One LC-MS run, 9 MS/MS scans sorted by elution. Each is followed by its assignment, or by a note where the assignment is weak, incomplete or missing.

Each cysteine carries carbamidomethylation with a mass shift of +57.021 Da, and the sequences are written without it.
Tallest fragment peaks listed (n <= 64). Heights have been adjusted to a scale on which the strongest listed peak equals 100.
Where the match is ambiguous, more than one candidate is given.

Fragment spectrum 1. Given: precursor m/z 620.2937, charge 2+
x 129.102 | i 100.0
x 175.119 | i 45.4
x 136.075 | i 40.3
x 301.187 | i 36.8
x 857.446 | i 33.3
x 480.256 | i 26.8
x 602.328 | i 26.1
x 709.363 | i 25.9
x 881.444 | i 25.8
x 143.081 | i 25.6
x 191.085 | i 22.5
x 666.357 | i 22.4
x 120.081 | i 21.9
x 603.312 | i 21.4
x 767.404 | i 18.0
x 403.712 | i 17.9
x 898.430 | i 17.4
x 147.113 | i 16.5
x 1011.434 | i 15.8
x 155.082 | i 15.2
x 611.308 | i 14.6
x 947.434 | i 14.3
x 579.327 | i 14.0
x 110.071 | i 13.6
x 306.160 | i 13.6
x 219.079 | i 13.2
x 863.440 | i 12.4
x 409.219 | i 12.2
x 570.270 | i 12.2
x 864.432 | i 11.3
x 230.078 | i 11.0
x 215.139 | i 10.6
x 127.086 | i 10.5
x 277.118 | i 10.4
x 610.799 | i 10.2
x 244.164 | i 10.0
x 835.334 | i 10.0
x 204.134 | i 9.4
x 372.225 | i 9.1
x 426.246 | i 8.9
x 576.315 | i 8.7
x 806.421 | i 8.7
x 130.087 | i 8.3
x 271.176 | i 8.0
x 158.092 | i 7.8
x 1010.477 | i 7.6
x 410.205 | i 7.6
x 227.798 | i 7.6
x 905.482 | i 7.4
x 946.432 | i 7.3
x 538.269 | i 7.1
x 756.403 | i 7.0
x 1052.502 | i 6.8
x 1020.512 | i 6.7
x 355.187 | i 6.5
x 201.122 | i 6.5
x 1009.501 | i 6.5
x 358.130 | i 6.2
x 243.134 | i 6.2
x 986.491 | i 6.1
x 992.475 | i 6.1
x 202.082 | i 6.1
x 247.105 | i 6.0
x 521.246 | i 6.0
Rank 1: NDQNTSVAYAR via the M+1 peak, 99%
Formula: C50H79N17O20; Intensity explained: 26%; Taxon: Mus musculus
Peak annotations:
175.119: y1
409.219: y3
480.256: y4
579.327: y5
666.357: y6
767.404: y7
881.444: y8
1009.501: y9
230.078: b2
158.092: y1-NH3
863.440: y8-H2O
992.475: y9-NH3
202.082: a2
136.075: immonium Y

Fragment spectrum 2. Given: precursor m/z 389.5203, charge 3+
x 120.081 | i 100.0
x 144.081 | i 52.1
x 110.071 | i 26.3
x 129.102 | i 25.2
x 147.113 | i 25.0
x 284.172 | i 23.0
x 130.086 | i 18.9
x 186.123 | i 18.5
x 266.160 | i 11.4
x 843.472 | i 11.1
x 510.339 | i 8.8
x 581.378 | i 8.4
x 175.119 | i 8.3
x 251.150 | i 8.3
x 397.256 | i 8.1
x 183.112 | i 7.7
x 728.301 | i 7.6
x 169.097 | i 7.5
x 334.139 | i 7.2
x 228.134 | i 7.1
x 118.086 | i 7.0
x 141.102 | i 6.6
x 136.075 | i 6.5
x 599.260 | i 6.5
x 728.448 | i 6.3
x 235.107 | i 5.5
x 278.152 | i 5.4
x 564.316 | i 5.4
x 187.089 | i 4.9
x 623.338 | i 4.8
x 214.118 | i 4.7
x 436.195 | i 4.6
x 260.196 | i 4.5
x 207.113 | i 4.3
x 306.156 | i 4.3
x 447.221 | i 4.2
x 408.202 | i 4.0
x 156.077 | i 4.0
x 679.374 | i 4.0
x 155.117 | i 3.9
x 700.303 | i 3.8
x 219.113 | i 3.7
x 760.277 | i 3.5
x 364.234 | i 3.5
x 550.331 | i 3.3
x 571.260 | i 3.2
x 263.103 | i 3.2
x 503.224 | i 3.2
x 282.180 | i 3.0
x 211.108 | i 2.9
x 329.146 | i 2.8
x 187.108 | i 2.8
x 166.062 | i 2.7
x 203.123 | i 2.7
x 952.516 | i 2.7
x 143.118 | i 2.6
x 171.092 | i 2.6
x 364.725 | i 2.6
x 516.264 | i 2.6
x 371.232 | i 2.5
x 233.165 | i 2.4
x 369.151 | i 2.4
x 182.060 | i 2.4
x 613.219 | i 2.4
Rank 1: FSDGHSEFLK, 80%; else other, 20%
Peak annotations:
147.113: y1
260.196: y2
623.338: y5
235.107: b2
129.102: y1-H2O
130.086: y1-NH3
207.113: a2
110.071: immonium H
120.081: immonium F

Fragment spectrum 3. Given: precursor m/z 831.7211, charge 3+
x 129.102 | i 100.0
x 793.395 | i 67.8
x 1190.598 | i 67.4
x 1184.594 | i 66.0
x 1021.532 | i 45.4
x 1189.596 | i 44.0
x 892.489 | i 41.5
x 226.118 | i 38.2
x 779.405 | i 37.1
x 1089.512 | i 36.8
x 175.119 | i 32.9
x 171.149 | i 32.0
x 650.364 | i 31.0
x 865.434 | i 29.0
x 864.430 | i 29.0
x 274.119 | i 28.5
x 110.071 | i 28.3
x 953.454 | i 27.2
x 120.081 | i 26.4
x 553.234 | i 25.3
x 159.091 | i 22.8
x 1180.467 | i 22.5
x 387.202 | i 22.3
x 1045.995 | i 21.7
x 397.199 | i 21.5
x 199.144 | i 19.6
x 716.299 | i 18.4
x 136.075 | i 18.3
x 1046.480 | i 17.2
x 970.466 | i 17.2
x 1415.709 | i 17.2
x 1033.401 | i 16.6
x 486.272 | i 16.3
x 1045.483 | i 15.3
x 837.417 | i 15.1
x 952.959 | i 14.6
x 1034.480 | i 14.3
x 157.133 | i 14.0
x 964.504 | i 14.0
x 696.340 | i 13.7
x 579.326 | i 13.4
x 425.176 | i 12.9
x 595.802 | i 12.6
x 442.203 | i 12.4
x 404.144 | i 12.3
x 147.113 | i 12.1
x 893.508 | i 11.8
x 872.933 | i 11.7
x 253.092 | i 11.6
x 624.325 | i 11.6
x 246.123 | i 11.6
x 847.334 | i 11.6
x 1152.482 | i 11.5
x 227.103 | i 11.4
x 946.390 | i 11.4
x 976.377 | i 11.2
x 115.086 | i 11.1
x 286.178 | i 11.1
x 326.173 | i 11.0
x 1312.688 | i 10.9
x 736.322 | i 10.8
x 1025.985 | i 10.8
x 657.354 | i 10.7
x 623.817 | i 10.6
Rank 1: TADHQYMEGFKYELEAFKER via the M+1 peak, 99%
Formula: C112H162N28O35S; Intensity explained: 36%; Taxon: Mus musculus
Peak annotations:
175.119: y1
579.326: y4
650.364: y5
779.405: y6
892.489: y7
1021.532: y8
1184.594: y9
1312.688: y10
970.466: y15++
1034.480: y16++
425.176: b4
553.234: b5
716.299: b6
847.334: b7
976.377: b8
1033.401: b9
1180.467: b10
736.322: b12++
1025.985: y16-NH3++
1152.482: a10
110.071: immonium H
120.081: immonium F
136.075: immonium Y

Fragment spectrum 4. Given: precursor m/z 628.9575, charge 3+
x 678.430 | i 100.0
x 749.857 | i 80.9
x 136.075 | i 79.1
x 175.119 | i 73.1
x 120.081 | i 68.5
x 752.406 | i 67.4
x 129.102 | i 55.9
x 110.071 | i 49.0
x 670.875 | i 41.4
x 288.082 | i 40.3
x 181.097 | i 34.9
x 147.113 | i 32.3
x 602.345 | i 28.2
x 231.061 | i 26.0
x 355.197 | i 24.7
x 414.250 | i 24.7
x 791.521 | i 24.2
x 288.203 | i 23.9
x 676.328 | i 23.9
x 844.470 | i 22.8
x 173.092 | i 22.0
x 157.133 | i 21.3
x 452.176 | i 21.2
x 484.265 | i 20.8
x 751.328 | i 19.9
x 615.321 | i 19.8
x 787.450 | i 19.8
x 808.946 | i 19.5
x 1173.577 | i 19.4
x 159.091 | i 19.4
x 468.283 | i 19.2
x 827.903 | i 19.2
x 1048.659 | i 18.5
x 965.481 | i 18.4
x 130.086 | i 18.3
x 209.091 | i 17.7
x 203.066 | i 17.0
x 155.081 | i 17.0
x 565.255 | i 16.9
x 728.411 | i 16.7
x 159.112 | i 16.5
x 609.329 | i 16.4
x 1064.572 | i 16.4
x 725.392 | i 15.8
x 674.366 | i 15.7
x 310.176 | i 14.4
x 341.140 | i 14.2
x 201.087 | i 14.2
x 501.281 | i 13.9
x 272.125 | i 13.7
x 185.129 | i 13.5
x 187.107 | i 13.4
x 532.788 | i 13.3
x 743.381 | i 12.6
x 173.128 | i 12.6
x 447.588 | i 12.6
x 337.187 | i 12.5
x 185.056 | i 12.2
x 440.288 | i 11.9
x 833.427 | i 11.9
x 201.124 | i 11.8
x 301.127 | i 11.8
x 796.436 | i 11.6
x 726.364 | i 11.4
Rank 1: DDGVFVQEVMQNSPAAR + a sodium ion in place of a proton (+21.982 Da) (site open), 90%
Taxon: Mus musculus
Peak annotations:
175.119: y1
414.250: y4
501.281: y5
615.321: y6
743.381: y7
676.328: y12++
749.857: y13++
827.903: y15++
231.061: b2
288.082: b3
203.066: a2
272.125: int(DGV)
120.081: immonium F

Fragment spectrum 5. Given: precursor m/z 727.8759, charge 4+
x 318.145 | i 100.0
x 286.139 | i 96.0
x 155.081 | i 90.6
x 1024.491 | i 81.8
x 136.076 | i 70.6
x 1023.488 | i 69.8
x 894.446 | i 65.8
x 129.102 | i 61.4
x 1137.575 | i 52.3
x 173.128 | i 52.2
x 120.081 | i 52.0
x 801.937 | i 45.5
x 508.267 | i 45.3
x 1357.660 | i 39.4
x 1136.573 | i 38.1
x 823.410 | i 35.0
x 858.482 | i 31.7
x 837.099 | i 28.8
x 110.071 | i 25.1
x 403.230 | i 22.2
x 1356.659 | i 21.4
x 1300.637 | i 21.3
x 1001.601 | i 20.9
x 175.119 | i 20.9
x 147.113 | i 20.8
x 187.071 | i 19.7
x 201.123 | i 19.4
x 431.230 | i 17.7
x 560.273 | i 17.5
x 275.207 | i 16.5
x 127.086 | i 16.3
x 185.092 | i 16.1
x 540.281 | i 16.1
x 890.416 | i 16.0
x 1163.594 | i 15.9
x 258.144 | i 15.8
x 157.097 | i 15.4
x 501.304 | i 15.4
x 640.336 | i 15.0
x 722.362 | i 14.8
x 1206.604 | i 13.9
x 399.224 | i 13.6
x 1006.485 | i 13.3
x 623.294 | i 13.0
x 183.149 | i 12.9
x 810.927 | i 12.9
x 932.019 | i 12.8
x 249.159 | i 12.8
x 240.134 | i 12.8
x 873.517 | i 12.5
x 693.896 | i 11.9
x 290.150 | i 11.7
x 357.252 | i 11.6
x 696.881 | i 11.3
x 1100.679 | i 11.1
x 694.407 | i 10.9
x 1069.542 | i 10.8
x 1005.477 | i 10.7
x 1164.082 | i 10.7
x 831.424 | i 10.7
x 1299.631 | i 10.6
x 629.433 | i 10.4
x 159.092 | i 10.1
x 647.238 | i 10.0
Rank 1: ADVLPSSTCNFLSETNAVKEDLLQKK via the M+1 peak, 95%
Formula: C125H207N33O44S; Intensity explained: 29%; Taxon: Mus musculus
Peak annotations:
147.113: y1
275.207: y2
629.433: y5
1001.601: y8
501.304: y8++
1100.679: y9
693.896: y12++
801.937: y14++
858.482: y15++
932.019: y16++
1206.604: y21++
837.099: y22+++
187.071: b2
286.139: b3
399.224: b4
129.102: y1-H2O
258.144: a3
120.081: immonium F

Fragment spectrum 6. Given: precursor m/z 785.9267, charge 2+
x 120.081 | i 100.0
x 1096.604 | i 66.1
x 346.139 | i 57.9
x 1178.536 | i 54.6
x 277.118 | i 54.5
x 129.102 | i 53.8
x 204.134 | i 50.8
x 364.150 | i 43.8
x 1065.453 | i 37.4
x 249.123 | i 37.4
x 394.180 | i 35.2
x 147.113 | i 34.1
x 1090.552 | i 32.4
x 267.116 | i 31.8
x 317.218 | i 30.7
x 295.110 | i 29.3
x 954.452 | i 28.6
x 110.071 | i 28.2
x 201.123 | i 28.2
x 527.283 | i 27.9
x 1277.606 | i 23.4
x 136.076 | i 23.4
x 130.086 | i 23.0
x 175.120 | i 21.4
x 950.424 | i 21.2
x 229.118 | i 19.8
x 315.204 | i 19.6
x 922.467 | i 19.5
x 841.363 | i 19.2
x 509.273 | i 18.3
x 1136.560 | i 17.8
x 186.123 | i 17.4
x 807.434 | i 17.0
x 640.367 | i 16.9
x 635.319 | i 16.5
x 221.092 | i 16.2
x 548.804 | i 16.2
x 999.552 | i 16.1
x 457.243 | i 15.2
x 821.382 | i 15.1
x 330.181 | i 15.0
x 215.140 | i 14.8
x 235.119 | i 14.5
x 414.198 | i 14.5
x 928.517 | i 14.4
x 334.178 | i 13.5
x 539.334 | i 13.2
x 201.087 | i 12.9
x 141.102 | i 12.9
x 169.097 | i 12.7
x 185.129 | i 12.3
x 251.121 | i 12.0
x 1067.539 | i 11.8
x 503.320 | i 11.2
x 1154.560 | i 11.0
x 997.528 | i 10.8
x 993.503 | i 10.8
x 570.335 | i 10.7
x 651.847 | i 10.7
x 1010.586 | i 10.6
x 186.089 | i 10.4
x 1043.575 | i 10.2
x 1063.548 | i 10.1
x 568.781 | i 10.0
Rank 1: IGPHCFELLSVLGK via the M+1 peak, 99%
Formula: C72H116N18O19S; Intensity explained: 30%; Taxon: Mus musculus
Peak annotations:
147.113: y1
204.134: y2
317.218: y3
503.320: y5
651.847: y11++
841.363: b7
954.452: b8
1067.539: b9
1154.560: b10
129.102: y1-H2O
130.086: y1-NH3
186.123: y2-H2O
1136.560: b10-H2O
568.781: b10-H2O++
110.071: immonium H
120.081: immonium F

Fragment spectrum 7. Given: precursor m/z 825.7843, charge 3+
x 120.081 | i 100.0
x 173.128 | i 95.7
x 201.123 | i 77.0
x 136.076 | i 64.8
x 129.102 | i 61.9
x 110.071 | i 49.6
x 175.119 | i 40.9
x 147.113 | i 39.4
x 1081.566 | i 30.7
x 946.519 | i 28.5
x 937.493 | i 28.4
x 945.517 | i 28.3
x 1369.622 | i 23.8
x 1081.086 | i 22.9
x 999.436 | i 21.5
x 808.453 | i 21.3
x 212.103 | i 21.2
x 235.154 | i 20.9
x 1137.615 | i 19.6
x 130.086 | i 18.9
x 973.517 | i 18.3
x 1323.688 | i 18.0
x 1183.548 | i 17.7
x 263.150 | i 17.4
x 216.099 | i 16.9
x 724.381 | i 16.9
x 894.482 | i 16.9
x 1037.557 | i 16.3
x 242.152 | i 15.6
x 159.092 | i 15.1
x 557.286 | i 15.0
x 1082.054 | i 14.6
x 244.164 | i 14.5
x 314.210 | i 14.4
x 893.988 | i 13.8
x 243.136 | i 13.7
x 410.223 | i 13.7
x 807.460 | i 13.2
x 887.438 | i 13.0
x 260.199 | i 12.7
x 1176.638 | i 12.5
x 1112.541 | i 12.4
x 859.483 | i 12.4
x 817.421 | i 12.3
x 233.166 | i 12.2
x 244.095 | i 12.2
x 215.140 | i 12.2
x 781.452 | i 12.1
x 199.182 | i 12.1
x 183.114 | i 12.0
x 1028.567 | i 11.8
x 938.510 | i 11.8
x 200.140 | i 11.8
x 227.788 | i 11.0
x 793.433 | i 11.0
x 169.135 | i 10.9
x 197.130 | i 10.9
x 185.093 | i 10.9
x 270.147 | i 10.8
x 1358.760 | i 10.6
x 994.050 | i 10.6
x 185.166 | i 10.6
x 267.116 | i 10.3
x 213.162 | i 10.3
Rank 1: SILSSLSGEELQTTRLELEQLK via the M+1 peak, 90%
Formula: C106H184N28O39; Intensity explained: 35%; Taxon: Mus musculus
Peak annotations:
147.113: y1
260.199: y2
1358.760: y11
893.988: y15++
937.493: y16++
994.050: y17++
1037.557: y18++
1081.086: y19++
1137.615: y20++
201.123: b2
314.210: b3
129.102: y1-H2O
130.086: y1-NH3
1028.567: y18-H2O++
183.114: b2-H2O
173.128: a2
894.482: y15++ M+1

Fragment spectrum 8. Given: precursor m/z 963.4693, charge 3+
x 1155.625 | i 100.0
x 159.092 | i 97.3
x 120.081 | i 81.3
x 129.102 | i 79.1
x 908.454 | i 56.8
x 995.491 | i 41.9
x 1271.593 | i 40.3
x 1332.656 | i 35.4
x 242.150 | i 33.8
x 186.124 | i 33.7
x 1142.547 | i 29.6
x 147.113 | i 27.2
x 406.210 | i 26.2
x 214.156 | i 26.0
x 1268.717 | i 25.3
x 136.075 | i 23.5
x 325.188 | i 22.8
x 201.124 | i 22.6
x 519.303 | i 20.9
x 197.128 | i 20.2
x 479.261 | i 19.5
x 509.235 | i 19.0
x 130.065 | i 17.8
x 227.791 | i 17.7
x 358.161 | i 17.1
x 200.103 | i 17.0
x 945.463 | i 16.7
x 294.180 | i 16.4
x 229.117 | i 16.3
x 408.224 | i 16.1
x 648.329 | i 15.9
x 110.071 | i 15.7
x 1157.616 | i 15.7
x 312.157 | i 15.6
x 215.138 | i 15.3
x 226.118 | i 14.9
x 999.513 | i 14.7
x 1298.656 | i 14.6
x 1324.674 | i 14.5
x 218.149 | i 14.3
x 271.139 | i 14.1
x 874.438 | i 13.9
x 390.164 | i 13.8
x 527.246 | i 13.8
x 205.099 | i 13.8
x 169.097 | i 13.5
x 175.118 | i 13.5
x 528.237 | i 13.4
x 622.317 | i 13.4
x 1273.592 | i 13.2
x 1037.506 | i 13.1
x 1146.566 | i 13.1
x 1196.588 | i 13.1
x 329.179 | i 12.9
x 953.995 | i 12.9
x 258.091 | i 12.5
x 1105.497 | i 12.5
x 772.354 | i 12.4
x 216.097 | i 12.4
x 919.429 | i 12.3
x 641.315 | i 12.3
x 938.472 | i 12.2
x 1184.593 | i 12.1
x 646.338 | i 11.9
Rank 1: VKPDVSELMFADWVEFSPYEIGMAK, 98%
Formula: C134H198N28O39S2; Error: +1.7 ppm; Intensity explained: 48%; Taxon: Mus musculus
Peak annotations:
147.113: y1
218.149: y2
406.210: y4
519.303: y5
648.329: y6
908.454: y8
995.491: y9
1142.547: y10
1271.593: y11
999.513: b9
1146.566: b10
1332.656: b12
129.102: y1-H2O
201.124: y2-NH3
1273.592: y22-H2O++
938.472: b16-H2O++
312.157: int(PDV)
390.164: int(PYE)
641.315: int(PDVSEL)
120.081: immonium F
136.075: immonium Y
159.092: immonium W

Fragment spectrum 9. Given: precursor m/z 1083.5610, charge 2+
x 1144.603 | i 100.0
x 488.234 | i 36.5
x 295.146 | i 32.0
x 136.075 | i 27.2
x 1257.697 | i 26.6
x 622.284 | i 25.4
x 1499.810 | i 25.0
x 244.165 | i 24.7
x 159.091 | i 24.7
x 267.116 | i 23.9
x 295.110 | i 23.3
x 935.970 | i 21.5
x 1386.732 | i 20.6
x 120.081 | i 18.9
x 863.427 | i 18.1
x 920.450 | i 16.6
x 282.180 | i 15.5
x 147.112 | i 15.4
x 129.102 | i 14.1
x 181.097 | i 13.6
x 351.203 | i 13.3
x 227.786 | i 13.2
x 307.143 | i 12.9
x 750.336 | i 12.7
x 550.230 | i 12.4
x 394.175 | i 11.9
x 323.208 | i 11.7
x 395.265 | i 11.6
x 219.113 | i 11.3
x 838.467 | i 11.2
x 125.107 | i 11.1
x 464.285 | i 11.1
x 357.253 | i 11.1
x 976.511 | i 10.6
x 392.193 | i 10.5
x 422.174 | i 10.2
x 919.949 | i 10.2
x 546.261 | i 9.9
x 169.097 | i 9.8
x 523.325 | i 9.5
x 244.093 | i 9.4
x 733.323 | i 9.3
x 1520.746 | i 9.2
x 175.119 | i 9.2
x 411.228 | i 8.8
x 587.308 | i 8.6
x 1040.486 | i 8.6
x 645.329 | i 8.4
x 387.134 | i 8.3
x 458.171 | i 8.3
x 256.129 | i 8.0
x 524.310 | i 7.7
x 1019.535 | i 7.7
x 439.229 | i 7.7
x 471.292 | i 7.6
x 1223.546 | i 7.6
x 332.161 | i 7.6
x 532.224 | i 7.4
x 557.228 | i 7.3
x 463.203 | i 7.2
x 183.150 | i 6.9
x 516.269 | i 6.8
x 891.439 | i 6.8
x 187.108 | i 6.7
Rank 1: YMVSSVLELPALLQSIDCK, 99%
Formula: C96H160N22O30S2; Error: -1.7 ppm; Intensity explained: 50%; Taxon: Mus musculus
Peak annotations:
147.112: y1
307.143: y2
422.174: y3
622.284: y5
750.336: y6
863.427: y7
976.511: y8
1144.603: y10
1257.697: y11
1386.732: y12
1499.810: y13
295.110: b2
394.175: b3
129.102: y1-H2O
733.323: y6-NH3
463.203: b4-H2O
550.230: b5-H2O
891.439: b8-H2O
267.116: a2
169.097: int(PA)
187.108: int(VS)
282.180: int(LPA)
395.265: int(LPAL)
523.325: int(PALLQ)
136.075: immonium Y

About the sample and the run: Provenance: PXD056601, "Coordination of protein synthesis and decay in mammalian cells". This sample is of Mus musculus origin. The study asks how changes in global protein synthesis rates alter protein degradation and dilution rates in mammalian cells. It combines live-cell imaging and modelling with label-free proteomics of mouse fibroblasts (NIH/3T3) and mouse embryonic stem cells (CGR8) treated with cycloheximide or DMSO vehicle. The peptides come from proteins digested with trypsin. MS/MS on Orbitrap Exploris 480, fragmentation by HCD.